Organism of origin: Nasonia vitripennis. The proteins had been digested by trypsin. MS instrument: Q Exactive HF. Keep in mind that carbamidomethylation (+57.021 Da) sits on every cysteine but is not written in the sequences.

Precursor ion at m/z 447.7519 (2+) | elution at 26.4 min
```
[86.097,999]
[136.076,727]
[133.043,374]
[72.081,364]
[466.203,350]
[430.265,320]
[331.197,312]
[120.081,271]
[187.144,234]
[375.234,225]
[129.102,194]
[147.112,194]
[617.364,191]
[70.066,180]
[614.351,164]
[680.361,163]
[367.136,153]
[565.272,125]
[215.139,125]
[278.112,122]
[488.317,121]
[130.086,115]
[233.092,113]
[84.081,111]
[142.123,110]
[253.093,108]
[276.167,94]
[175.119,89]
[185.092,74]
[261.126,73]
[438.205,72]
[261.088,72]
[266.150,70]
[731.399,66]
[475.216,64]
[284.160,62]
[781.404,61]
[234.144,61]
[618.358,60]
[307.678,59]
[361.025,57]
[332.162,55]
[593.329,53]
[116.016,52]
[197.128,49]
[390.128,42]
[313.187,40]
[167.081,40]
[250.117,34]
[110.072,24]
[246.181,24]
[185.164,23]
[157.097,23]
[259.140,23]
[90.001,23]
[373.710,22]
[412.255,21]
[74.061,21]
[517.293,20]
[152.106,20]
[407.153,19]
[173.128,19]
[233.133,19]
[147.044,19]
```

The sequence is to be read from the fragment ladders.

Since the precursor at m/z 447.7519 has charge 2+, its neutral mass is 893.489 Da.

y series from the C-terminal end, starting value H2O + H+ (19.018):
y1 147.112: +128.094 = K
y2 246.181: +99.069 = V
y4 430.265: +184.084 = a gap that could be P + S
y5 593.329: +163.064 = Y
y6 680.361: +87.032 = S
y7 781.404: +101.043 = T
Delta mass, final y ion to intact peptide (MH+): 113.09 = L/I

These singly charged ions give only part of the sequence: LTSY(184.084 Da)VK. L is written for L/I.

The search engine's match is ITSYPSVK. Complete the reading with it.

The gap of 184.084 is PS, calculated 184.085.
Its calculated mass is 893.486 Da, and the precursor gives 893.489.

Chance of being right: 99%
Explained peaks:
  70.066 Imm-P
  72.081 Imm-V
  74.061 Imm-T
  84.081 Imm-K-NH3
  86.097 Imm-L/I
  129.102 y1-H2O+
  130.086 y1-NH3+
  136.076 Imm-Y
  147.112 y1+
  157.097 int PS-CO
  167.081 int PS-H2O
  185.092 int PS
  187.144 a2+
  197.128 b2-H2O+
  215.139 b2+
  246.181 y2+
  284.160 b3-H2O+
  412.255 y4-H2O+
  430.265 y4+
  593.329 y5+
  680.361 y6+
  781.404 y7+
Probably co-isolated: YNELVTR (2+, m/z 447.73): y1+ 175.119, y2+ 276.167, b2+ 278.112, y3+ 375.234, b3+ 407.153, y4+ 488.317, y5+ 617.364, y6+ 731.399